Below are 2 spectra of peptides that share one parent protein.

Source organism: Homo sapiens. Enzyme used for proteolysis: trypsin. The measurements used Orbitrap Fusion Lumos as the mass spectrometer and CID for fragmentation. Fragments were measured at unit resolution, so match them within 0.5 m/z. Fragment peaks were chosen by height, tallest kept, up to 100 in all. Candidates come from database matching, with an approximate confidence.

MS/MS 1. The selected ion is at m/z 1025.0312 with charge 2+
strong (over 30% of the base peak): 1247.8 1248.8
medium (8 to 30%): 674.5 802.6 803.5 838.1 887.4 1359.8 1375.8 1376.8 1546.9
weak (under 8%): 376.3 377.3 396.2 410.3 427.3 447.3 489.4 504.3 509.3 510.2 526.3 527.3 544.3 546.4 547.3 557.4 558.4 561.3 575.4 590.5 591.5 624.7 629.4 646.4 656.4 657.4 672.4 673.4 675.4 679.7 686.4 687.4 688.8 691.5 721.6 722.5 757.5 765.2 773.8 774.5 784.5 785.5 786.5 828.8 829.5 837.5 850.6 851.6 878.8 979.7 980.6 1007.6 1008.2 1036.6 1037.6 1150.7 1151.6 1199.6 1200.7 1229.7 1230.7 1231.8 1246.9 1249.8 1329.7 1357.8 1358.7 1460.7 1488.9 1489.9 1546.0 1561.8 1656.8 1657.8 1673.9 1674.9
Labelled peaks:
489.4 → y2
504.3 → b4
590.5 → y3
624.7 → y9²⁺
646.4 → a6
656.4 → b6-H2O
657.4 → b6-NH3
674.5 → b6
675.4 → b6 13C
721.6 → y4
722.5 → y4 13C
784.5 → b7-H2O
785.5 → b7-NH3
786.5 → b7-NH3 13C
802.6 → b7
850.6 → y5
887.4 → y14²⁺
1036.6 → y7
1230.7 → y9-NH3
1231.8 → y9-NH3 13C
1247.8 → y9
1358.7 → y10-NH3
1375.8 → y10
1546.0 → y12
Suggested sequence: FEVQGLQPNGEEMTLK[TMT6plex]
Chance of being right: 0.99
Close rivals: nothing close

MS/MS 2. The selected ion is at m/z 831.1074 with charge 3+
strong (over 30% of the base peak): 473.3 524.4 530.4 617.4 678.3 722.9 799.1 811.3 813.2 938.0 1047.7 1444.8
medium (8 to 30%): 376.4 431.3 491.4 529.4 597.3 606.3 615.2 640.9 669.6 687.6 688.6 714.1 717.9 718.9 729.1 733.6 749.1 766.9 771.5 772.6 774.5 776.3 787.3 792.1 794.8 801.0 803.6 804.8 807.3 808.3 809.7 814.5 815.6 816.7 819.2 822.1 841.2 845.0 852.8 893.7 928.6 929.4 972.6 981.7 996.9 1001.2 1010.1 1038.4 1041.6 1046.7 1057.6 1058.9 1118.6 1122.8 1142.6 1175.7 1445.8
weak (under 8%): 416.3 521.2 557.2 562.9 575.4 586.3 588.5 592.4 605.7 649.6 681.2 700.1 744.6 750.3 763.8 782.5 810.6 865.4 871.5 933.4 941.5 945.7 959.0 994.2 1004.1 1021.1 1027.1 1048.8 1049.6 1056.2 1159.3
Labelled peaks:
376.4 → y1
473.3 → y2
491.4 → b2
524.4 → y7²⁺
530.4 → y3
617.4 → y4
678.3 → b11-H2O²⁺
687.6 → b11²⁺
714.1 → b12-H2O²⁺
722.9 → b12²⁺
771.5 → b13²⁺
803.6 → y5
804.8 → y5 13C
845.0 → b14²⁺
928.6 → b6
938.0 → b15²⁺
972.6 → b16-H2O²⁺
981.7 → b16²⁺
1001.2 → y17²⁺ or b17-H2O²⁺
1010.1 → b17²⁺
1041.6 → b7
1047.7 → y7
1048.8 → y7 13C
1058.9 → b18²⁺
1118.6 → y8
1142.6 → b8
1175.7 → y9
1444.8 → b12
1445.8 → b12 13C
Suggested sequence: [TMT6plex]-NFPPDQLTSSGAPFWSGPK[TMT6plex]
Chance of being right: 0.99
Close rivals: nothing close

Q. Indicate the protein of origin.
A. Ubiquitin-like modifier-activating enzyme 1 (UBA1, P22314).

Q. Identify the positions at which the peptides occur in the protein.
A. NFPPDQLTSSGAPFWSGPK (728-746), FEVQGLQPNGEEMTLK (958-973).

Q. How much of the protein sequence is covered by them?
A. 35 of its 1058 residues (3%).